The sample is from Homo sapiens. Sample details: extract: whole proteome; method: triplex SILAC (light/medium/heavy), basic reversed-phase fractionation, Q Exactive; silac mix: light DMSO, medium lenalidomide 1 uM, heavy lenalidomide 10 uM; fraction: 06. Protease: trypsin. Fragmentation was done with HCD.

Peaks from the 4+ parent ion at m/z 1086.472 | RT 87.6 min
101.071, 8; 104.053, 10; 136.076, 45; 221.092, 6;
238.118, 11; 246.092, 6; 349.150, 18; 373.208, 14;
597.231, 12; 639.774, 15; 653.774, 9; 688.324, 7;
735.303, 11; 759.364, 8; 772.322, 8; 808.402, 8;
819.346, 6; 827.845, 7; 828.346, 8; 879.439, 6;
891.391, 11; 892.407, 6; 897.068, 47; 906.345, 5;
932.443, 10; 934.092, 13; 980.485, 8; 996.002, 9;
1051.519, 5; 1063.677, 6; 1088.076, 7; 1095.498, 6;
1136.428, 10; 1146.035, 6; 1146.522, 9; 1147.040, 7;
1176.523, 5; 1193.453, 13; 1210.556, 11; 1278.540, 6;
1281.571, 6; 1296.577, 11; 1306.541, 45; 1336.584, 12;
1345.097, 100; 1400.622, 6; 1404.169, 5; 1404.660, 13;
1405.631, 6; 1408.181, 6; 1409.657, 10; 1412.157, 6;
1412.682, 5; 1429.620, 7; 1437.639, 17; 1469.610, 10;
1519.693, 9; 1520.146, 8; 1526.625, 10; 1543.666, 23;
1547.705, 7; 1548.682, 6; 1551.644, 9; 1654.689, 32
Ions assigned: 373.21 y3 +PEK | 688.32 y6 +SNN | 759.36 y7 +A | 1095.50 y18++ | 1146.04 y19++ +T | 1210.56 y20++ +E | 1296.58 y22++ +GD | 1345.10 y23++ +P | 897.07 y23+++ | 1437.64 y25++ +GQ | 246.09 b2 +MN | 1136.43 b9 | 1193.45 b10 +G | 597.23 b10++ | 1306.54 b11 +L | 653.77 b11++ | 1469.61 b12 +Y | 735.30 b12++ | 1526.63 b13 +G | 1654.69 b14 +Q | 827.85 b14++ | 1336.58 y23-NH3++ | 1400.62 y24-NH3++ | 819.35 b14-NH3++ | 1278.54 a11 | 221.09 internal YG | 349.15 internal YGQ | 101.07 Q immonium | 104.05 M immonium | 136.08 Y immonium | 828.35 b14++ iso1
Call: MNEEMRESEGLYGQPGDETYQDIFRDFSQMASNNPEK
Match probability: 90%
Modified residues: none | Chemical formula: C182H272N50O68S3 | Intensity explained: 65% | Source protein: Arf-GAP with coiled-coil, ANK repeat and PH domain-containing protein 2 (ACAP2, Q15057) | Location: 731-767 | Protein's organism: Homo sapiens